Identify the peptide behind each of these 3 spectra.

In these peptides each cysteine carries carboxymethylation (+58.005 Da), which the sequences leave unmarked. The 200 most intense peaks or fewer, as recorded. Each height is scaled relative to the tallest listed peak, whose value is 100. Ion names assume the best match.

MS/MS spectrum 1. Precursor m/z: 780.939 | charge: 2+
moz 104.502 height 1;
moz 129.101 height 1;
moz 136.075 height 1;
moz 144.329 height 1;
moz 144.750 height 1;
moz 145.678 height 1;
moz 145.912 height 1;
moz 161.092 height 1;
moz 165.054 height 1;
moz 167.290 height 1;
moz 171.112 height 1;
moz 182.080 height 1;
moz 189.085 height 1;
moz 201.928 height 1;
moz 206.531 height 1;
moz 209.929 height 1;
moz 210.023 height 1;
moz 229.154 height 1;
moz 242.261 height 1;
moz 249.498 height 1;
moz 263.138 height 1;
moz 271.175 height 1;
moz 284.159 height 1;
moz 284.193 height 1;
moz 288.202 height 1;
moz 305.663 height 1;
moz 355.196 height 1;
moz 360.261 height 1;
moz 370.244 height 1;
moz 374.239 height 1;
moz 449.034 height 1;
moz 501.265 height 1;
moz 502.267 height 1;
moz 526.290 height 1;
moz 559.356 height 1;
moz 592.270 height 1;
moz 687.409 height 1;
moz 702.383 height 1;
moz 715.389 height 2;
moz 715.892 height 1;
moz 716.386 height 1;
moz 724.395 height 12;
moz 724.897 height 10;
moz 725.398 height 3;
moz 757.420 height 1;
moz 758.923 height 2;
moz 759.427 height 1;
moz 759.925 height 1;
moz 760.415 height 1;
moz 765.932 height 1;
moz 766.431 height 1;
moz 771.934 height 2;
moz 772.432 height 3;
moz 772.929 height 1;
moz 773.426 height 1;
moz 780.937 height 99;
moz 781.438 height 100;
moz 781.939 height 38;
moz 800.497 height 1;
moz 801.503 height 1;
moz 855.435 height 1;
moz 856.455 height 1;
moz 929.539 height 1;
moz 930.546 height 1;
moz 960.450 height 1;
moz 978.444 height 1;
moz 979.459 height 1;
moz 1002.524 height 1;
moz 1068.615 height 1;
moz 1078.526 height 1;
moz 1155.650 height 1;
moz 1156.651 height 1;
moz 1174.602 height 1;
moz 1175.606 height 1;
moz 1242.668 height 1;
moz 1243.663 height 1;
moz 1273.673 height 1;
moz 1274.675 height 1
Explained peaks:
161.092 a2
171.112 AV internal
189.085 b2
271.175 y2-NH3
284.159 b3-H2O
288.202 y2
370.244 y3-NH3
559.356 y5
687.409 y6
715.389 b13²⁺
715.892 b13²⁺ isotope
771.934 precursor-H2O²⁺
772.432 precursor-H2O²⁺ isotope
772.929 precursor-H2O²⁺ 2nd isotope
773.426 precursor-H2O²⁺ 3rd isotope
780.937 precursor²⁺
781.438 precursor²⁺ isotope
781.939 precursor²⁺ 2nd isotope
800.497 y7
801.503 y7 isotope
856.455 b8-H2O
929.539 y8
930.546 y8 isotope
1002.524 b9
1068.615 y9-NH3
1155.650 y10-NH3
1156.651 y10-NH3 isotope
1174.602 b11
1175.606 b11 isotope
1242.668 y11-NH3
1243.663 y11-NH3 isotope
1273.673 b12
1274.675 b12 isotope
Peptide: STISSREIQTAVRL (very high)
Molecular formula: C65H117N21O23
Calculated mass: 1559.8631 Da
Peptide ends: one end was not made by the enzyme

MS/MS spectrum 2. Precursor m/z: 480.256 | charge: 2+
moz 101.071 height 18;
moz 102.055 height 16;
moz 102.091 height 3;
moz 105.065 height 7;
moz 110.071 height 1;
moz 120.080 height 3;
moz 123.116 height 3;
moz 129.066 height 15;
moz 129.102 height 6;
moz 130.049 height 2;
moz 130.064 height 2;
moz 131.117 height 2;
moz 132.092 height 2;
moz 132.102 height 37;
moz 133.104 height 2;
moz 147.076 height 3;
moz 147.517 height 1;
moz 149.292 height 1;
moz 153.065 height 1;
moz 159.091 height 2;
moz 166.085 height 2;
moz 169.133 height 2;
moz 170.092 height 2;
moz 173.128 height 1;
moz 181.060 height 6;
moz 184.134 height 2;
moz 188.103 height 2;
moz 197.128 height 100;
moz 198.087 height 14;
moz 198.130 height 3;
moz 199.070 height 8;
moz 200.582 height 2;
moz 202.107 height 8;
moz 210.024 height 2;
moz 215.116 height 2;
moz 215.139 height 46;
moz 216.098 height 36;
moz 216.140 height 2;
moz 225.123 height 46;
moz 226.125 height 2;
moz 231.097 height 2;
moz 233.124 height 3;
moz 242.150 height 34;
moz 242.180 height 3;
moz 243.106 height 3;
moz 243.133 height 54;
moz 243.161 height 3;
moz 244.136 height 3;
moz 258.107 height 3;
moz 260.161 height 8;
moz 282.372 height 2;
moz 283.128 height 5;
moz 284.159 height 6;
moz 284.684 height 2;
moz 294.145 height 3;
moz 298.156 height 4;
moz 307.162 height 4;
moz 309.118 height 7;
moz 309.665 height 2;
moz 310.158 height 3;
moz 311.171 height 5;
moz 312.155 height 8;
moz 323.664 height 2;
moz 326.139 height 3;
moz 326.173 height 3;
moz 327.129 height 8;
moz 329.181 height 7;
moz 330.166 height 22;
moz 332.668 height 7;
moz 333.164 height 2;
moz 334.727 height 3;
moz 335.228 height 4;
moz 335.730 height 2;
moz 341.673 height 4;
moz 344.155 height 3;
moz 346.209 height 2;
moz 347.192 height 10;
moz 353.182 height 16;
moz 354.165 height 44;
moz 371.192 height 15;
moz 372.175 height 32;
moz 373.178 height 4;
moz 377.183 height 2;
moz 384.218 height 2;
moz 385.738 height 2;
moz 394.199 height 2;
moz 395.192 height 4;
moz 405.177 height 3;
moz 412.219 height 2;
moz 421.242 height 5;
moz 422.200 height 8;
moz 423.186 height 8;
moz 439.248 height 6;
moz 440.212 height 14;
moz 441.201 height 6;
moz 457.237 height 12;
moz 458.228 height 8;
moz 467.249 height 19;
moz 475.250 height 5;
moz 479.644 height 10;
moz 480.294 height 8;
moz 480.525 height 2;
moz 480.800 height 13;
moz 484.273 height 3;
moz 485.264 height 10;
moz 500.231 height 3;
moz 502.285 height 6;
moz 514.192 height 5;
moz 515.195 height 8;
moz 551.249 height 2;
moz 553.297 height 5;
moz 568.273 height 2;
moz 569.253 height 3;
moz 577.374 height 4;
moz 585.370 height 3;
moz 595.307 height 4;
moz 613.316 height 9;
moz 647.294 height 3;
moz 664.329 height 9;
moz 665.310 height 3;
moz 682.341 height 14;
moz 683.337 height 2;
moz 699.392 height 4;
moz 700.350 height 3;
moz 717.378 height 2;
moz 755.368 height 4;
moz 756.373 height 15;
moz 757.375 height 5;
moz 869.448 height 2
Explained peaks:
101.071 immonium Q
102.055 a1
132.102 y1
133.104 y1 isotope
188.103 QS-CO internal
198.087 QS-H2O internal
215.139 a2
216.098 QS internal
216.140 a2 isotope
225.123 b2-H2O
226.125 b2-H2O isotope
242.150 y2-H2O
243.133 b2
244.136 b2 isotope
260.161 y2
329.181 y3-H2O
330.166 y3-NH3
344.155 QSQ internal
347.192 y3
353.182 ELQ-H2O internal
354.165 b3-H2O
371.192 ELQ internal
372.175 b3
373.178 b3 isotope
457.237 y4-H2O
458.228 y4-NH3
467.249 b4-H2O
475.250 y4
484.273 IELQ internal
485.264 b4
595.307 b5-H2O
613.316 b5
682.341 b6-H2O
700.350 b6
717.378 y6
Peptide: EIELQSQL (very high)
Molecular formula: C41H70N10O16
Calculated mass: 958.4971 Da

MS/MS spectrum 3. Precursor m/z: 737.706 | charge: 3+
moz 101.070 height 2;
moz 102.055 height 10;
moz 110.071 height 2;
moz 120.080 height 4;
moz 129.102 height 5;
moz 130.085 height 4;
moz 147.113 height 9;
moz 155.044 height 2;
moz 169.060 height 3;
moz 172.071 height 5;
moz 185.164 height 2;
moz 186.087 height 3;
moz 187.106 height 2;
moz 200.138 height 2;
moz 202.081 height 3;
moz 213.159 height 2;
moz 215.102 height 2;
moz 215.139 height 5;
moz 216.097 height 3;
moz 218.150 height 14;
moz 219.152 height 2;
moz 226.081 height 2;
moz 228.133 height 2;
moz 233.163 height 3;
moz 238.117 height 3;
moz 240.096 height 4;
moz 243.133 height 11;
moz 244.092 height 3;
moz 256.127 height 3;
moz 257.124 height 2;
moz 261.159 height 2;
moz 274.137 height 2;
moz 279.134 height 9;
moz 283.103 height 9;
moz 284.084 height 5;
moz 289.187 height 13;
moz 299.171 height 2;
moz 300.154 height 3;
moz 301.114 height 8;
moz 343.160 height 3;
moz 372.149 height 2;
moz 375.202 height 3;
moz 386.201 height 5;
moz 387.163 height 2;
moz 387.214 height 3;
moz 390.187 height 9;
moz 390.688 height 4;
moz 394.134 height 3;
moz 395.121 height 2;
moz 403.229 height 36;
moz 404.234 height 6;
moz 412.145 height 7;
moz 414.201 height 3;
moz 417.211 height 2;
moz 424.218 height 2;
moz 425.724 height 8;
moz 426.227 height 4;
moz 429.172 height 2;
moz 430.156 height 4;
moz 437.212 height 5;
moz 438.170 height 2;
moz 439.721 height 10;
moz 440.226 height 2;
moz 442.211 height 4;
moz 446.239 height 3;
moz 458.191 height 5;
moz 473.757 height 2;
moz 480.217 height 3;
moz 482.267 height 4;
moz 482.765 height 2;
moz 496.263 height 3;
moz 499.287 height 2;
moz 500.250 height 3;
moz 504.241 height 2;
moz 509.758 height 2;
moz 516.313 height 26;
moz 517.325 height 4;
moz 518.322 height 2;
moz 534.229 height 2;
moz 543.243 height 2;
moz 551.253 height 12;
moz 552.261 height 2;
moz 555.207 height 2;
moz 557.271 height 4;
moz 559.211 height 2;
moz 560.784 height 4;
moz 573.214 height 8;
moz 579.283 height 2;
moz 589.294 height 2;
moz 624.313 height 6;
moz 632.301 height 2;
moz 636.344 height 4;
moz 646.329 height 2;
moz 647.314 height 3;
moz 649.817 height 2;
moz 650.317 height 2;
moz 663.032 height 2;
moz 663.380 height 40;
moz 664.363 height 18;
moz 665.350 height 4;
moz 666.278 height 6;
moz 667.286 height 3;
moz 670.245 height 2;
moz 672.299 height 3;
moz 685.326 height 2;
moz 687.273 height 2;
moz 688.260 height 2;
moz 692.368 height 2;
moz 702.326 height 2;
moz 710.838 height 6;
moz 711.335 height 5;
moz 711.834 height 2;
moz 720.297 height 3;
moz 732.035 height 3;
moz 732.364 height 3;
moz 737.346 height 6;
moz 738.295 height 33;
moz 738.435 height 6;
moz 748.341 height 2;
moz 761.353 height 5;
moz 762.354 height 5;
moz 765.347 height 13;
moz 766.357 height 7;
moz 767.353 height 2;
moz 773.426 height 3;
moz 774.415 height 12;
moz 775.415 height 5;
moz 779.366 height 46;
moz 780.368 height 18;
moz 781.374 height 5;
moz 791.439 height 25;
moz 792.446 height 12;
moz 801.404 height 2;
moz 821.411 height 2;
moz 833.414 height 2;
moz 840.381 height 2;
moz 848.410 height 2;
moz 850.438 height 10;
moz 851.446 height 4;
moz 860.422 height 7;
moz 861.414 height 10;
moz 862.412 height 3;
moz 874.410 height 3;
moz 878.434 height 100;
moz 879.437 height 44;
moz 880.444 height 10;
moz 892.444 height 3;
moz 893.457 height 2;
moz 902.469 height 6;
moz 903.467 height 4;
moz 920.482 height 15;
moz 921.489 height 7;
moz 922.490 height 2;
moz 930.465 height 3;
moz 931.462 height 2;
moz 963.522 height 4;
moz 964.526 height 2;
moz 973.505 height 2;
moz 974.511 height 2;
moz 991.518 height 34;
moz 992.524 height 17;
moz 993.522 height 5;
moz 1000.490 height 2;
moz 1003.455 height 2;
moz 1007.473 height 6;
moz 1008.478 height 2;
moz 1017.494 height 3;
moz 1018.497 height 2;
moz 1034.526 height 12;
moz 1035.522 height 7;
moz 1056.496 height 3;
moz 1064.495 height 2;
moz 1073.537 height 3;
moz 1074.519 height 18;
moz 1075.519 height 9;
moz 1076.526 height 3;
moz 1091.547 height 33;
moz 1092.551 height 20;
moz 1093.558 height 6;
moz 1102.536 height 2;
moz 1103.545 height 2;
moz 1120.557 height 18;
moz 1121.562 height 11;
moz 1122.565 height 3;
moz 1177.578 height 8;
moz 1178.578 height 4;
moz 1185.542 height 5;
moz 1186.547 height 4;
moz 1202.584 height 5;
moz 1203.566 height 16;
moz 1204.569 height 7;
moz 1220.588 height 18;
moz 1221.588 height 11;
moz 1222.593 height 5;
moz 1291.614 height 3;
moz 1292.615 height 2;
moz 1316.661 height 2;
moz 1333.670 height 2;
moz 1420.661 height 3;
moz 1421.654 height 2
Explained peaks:
101.070 immonium Q
102.055 immonium E
110.071 immonium H
120.080 immonium F
129.102 y1-H2O
130.085 y1-NH3
147.113 y1
172.071 GN internal
185.164 VL-CO internal
186.087 NA internal
187.106 DV-CO internal
200.138 y2-H2O
213.159 VL internal
215.102 DV internal
215.139 LE-CO internal
216.097 NE-CO internal
218.150 y2
219.152 y2 isotope
226.081 NE-H2O internal
228.133 NI internal
233.163 FI-CO internal
243.133 LE internal
244.092 NE internal
257.124 NAA internal
261.159 FI internal
283.103 EGN-H2O internal
289.187 y3
299.171 INA internal
300.154 b3
301.114 EGN internal
343.160 NID internal
372.149 NEQ internal
375.202 FIN internal
386.201 y4-NH3
390.187 b7²⁺
390.688 b7²⁺ isotope
403.229 y4
404.234 y4 isotope
429.172 GNEQ internal
430.156 EGNE internal
437.212 b4
438.170 GEHN internal
439.721 b8²⁺
440.226 b8²⁺ isotope
446.239 FINA internal
480.217 HNID internal
496.263 b9²⁺
499.287 y5-NH3
516.313 y5
534.229 b5-NH3
551.253 b5
552.261 b5 isotope
560.784 b10²⁺
589.294 b11²⁺
646.329 b6-H2O
647.314 b6-NH3
663.380 y6
702.326 b13-NH3²⁺
710.838 b13²⁺
711.335 b13²⁺ isotope
711.834 b13²⁺ 2nd isotope
732.035 precursor-NH3³⁺
732.364 precursor-NH3³⁺ isotope
761.353 b7-H2O
762.354 b7-H2O isotope
774.415 y7-NH3
775.415 y7-NH3 isotope
779.366 b7
780.368 b7 isotope
781.374 b7 2nd isotope
791.439 y7
792.446 y7 isotope
850.438 a8
851.446 a8 isotope
860.422 b8-H2O
861.414 b8-NH3
862.412 b8-NH3 isotope
878.434 b8
879.437 b8 isotope
880.444 b8 2nd isotope
902.469 y8-H2O
903.467 y8-H2O isotope
920.482 y8
921.489 y8 isotope
922.490 y8 2nd isotope
963.522 a9
964.526 a9 isotope
973.505 b9-H2O
974.511 b9-H2O isotope
991.518 b9
992.524 b9 isotope
993.522 b9 2nd isotope
1017.494 y9-NH3
1018.497 y9-NH3 isotope
1034.526 y9
1035.522 y9 isotope
1073.537 y10-H2O
1074.519 y10-NH3
1075.519 y10-NH3 isotope
1076.526 y10-NH3 2nd isotope
1091.547 y10
1092.551 y10 isotope
1093.558 y10 2nd isotope
1120.557 b10
1121.562 b10 isotope
1122.565 b10 2nd isotope
1177.578 b11
1178.578 b11 isotope
1202.584 y11-H2O
1203.566 y11-NH3
1204.569 y11-NH3 isotope
1220.588 y11
1221.588 y11 isotope
1222.593 y11 2nd isotope
1291.614 b12
1292.615 b12 isotope
1333.670 y12
1420.661 b13
1421.654 b13 isotope
Peptide: LGEHNIDVLEGNEQFINAAK (high)
Molecular formula: C96H151N27O33
Calculated mass: 2210.0968 Da

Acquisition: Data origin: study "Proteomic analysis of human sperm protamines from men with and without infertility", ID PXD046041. Material from Homo sapiens was analysed. The study assesses protamine isoforms and post-translational modifications in human sperm to find how they differ in infertile men with reduced sperm motility or low sperm count. Sperm from fertile normozoospermic men, infertile asthenozoospermic men and infertile oligoasthenoteratozoospermic men were analysed by top-down and bottom-up LC-MS. These bottom-up runs digest gel-isolated protamine bands with trypsin, chymotrypsin or elastase. Hypotonic sperm lysis, reduction/alkylation, HCl acid extraction and TCA precipitation of protamines; SDS-PAGE protamine 1/2 bands digested with trypsin, chymotrypsin or elastase; nanoLC C18 30 min gradient, Orbitrap Fusion Lumos data-dependent MS/MS. Recorded for this sample: material: sperm; extract: acid-extracted protamines, gel bands of protamine 1 and 2. Digestion was done with chymotrypsin. Note that the instrument was Orbitrap Fusion Lumos.